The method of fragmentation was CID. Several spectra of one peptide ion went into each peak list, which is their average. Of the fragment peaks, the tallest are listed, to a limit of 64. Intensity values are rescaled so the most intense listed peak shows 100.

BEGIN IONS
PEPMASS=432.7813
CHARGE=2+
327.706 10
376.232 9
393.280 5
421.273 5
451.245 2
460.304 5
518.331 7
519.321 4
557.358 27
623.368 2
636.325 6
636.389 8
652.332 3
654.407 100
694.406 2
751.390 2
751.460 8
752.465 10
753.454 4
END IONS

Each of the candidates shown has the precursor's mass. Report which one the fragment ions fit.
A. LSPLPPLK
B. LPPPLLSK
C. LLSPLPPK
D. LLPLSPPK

B; LPPPLLSK. Matched b and y ions by option: 2 for A, 7 for B, 2 for C and 2 for D.

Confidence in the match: 0.99
What each peak is: 327.706 is y6++; 376.232 is y7++; 421.273 is int(PPLL); 460.304 is y4; 518.331 is b5; 557.358 is y5; 636.389 is y6-H2O; 654.407 is y6; 751.460 is y7